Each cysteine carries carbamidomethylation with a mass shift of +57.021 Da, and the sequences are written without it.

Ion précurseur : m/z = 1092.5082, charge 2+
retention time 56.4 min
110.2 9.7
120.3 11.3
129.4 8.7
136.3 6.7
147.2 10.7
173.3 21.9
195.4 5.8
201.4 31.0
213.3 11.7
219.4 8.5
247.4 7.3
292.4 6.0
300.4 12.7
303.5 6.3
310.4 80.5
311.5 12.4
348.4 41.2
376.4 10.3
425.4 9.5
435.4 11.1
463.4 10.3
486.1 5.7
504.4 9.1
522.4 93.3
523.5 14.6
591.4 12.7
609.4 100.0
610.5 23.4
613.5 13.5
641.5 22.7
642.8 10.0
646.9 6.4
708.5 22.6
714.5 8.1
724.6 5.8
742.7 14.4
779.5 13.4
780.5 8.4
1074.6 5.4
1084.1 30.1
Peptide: TVFVGHTGDCMSLAVSPDYK (prob. 99%)
PTMs: only the fixed ones | Formula: C95H146N24O31S2 | Matched intensity: 80% | Cleavages seen: 13 of 19 | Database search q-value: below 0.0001 | Protein: Guanine nucleotide-binding protein G(I)/G(S)/G(T) subunit beta-3 (Gnb3, Q61011) | Measured neutral mass: 2183.002 Da | Stretches of unproven order: T1-V2, V4-H6, G8-C10, M11-S12
Fragment assignments: 147.2 (y1), 310.4 (y2), 425.4 (y3), 522.4 (y4), 609.4 (y5), 708.5 (y6), 779.5 (y7), 201.4 (b2), 348.4 (b3), 641.5 (b6), 742.7 (b7), 1074.6 (b10), 646.9 (b12^2), 292.4 (y2-H2O), 591.4 (y5-H2O), 724.6 (b7-H2O), 173.3 (a2), 613.5 (a6), 714.5 (a7), 504.4 (b5 or y4-H2O), 110.2 (imm(H)), 120.3 (imm(F)), 136.3 (imm(Y)), 523.5 (y4 isotope), 610.5 (y5 isotope), 780.5 (y7 isotope)

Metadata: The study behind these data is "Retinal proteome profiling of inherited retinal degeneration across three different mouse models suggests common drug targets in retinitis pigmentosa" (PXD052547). Organism of origin: Mus musculus. Recorded for this sample: material: retina; genotype: RhoP23H/WT heterozygous; health: retinitis pigmentosa model (autosomal dominant). Proteins were digested with trypsin. Fragmentation: HCD; instrument: Orbitrap Fusion Lumos. Expect fragment mass errors of up to 0.5 m/z.